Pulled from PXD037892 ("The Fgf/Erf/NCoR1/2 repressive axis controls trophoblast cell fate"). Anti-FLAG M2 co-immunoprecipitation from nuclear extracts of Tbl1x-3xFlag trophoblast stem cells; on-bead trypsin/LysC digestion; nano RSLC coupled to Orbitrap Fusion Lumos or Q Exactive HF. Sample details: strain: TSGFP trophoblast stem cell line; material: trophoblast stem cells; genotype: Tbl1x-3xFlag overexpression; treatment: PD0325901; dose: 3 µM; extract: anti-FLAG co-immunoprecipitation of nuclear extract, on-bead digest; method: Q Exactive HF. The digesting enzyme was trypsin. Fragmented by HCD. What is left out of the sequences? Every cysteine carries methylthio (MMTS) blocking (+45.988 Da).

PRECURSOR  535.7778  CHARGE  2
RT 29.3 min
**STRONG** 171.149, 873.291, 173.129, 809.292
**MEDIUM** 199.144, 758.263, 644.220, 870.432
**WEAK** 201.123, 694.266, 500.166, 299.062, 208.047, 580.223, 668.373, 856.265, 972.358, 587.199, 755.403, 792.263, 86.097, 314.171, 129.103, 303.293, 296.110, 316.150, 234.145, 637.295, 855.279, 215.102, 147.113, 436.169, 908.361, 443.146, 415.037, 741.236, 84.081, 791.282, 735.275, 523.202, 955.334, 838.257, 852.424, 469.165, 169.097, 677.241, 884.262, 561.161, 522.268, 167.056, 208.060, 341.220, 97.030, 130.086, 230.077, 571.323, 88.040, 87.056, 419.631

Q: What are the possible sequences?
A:
1. SLDSPSHISK: 0.99

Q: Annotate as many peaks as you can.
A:
  84.081 Imm-K-17
  86.097 Imm-L/I
  88.040 Imm-D
  129.103 y1-18
  130.086 y1-17
  147.113 y1
  173.129 a2
  201.123 b2
  234.145 y2
  316.150 b3
  571.323 y5
  668.373 y6
  755.403 y7
  852.424 y8-18
  870.432 y8

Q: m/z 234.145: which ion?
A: m/z 234.145, ion y2, the last 2 residues (SK), charge 1+.

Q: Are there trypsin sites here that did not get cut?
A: Missed sites: 0.

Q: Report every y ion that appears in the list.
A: y1, y2, y5, y6, y7 and y8.

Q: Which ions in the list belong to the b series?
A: b2 and b3.